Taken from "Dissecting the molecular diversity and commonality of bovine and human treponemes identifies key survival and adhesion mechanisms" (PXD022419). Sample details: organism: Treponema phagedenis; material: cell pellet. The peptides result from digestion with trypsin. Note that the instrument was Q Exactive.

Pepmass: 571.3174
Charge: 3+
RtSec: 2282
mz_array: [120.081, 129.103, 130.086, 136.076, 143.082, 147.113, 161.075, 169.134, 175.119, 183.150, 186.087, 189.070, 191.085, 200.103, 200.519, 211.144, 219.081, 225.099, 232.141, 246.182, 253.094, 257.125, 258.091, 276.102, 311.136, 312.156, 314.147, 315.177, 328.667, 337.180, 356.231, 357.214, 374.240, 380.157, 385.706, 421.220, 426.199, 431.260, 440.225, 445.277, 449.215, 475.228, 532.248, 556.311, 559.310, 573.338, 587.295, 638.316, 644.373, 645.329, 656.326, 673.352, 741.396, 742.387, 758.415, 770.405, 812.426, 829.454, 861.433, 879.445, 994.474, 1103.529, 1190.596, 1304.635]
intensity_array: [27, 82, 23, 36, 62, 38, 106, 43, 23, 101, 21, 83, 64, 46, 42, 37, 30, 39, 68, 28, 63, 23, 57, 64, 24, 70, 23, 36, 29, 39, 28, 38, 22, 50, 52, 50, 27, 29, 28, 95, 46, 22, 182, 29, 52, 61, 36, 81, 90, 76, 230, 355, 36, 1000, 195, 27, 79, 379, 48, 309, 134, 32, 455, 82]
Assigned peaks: 147.11 (y1+), 246.18 (y2+), 374.24 (y3+), 445.28 (y4+), 573.34 (y5+), 644.37 (y6+), 758.42 (y7+), 829.45 (y8+), 559.31 (b5+), 673.35 (b6+), 337.18 (b6++), 770.41 (b7+), 385.71 (b7++), 129.10 (y1-H2O+), 130.09 (y1-NH3+), 356.23 (y3-H2O+), 357.21 (y3-NH3+), 556.31 (y5-NH3+), 741.40 (y7-NH3+), 812.43 (y8-NH3+), 656.33 (b6-NH3+), 328.67 (b6-NH3++), 257.13 (int ANA), 314.15 (int NAQ)
Candidate sequences:
  SKETLNPLANAQAQVK - near certain
Mods: none; Calculated monoisotopic mass: 1710.9264 Da; Precursor error: +2.3 ppm; Intensity explained: 35%; Backbone bonds with an ion: 11 of 15; Measured neutral mass: 1710.930 Da; Order not fixed by the main ion series: S1-L5